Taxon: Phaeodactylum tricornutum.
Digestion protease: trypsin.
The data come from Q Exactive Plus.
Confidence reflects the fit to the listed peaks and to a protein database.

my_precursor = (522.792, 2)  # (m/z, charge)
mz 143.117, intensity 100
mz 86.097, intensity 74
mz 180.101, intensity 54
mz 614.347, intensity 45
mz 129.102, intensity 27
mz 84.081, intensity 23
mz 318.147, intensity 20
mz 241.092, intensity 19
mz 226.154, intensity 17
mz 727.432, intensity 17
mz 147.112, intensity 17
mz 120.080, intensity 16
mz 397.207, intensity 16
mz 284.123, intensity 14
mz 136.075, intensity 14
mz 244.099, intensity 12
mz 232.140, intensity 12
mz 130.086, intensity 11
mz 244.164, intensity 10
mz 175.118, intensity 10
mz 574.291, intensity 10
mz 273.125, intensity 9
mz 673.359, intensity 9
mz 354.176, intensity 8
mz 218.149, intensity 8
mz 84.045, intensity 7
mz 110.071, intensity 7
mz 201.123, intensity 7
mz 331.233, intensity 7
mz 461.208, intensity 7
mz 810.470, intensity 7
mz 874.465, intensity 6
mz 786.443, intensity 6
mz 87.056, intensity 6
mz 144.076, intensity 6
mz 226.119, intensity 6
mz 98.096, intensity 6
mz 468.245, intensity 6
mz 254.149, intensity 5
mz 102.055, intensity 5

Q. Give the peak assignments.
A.
147.112 → y1
218.149 → y2
331.233 → y3
614.347 → y6
727.432 → y7
874.465 → y8
318.147 → b2
129.102 → y1-H2O
130.086 → y1-NH3
201.123 → y2-NH3
810.470 → y8-CH4SO
254.149 → b2-CH4SO
143.117 → a1
284.123 → int. PGE
397.207 → int. LPGE
468.245 → int. PGELA
84.045 → immonium E-H2O
84.081 → immonium K-NH3
86.097 → immonium L/I
102.055 → immonium E

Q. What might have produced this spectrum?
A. [+57.0215]-LM[+15.9949]LPGELAK (high, 85%); else none of these (very low, 15%)

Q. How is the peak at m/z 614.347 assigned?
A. Identity of m/z 614.347: y6 - the last 6 residues (PGELAK), charge 1+.

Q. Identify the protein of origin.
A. Histone H2B (PTTT1_LOCUS53514, A0A8J9X8R4), residues 92 to 100.